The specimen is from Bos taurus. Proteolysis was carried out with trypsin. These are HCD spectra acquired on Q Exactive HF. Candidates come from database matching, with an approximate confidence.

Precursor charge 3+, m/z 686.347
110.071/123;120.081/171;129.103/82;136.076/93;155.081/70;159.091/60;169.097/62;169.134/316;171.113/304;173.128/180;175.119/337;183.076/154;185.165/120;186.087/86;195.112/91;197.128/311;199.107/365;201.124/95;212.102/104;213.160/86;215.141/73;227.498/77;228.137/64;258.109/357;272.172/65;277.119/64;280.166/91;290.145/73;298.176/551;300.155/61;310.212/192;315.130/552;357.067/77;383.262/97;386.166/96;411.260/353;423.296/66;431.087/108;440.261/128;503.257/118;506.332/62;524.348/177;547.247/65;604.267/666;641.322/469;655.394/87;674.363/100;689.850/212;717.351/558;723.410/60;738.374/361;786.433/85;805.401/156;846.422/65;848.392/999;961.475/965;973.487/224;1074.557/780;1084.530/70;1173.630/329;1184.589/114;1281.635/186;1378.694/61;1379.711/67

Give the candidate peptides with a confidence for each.
(ac)-SAGGAPVPPPPNPAMSFPAPR [confident]

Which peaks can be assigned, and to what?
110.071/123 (unknown);120.081/171 (Imm-F);129.103/82 (unknown);136.076/93 (unknown);155.081/70 (unknown);159.091/60 (unknown);169.097/62 (unknown);169.134/316 (unknown);171.113/304 (unknown);173.128/180 (unknown);175.119/337 (y(1));183.076/154 (b(2)-H2O);185.165/120 (unknown);186.087/86 (int AGG);195.112/91 (unknown);197.128/311 (unknown);199.107/365 (unknown);201.124/95 (unknown);212.102/104 (unknown);213.160/86 (unknown);215.141/73 (unknown);227.498/77 (unknown);228.137/64 (unknown);258.109/357 (b(3));272.172/65 (y(2));277.119/64 (unknown);280.166/91 (unknown);290.145/73 (unknown);298.176/551 (unknown);300.155/61 (unknown);310.212/192 (unknown);315.130/552 (b(4));357.067/77 (unknown);383.262/97 (unknown);386.166/96 (b(5));411.260/353 (unknown);423.296/66 (unknown);431.087/108 (unknown);440.261/128 (y(4));503.257/118 (int PPPPN);506.332/62 (unknown);524.348/177 (unknown);547.247/65 (unknown);604.267/666 (unknown);641.322/469 (y(12)(2+));655.394/87 (unknown);674.363/100 (y(6));689.850/212 (y(13)(2+));717.351/558 (unknown);723.410/60 (unknown);738.374/361 (y(14)(2+));786.433/85 (unknown);805.401/156 (y(7));846.422/65 (unknown);848.392/999 (unknown);961.475/965 (unknown);973.487/224 (y(9));1074.557/780 (unknown);1084.530/70 (b(12));1173.630/329 (unknown);1184.589/114 (y(11));1281.635/186 (y(12));1378.694/61 (y(13));1379.711/67 (unknown)
Likely also present: TPVLLMLGQEDR (2+), giving b(2) = 199.107, y(2) = 290.145, b(3) = 298.176, b(4) = 411.260, y(4) = 547.247, y(5) = 604.267, y(6) = 717.351, y(7) = 848.392, y(8) = 961.475, y(9) = 1074.557, y(10) = 1173.630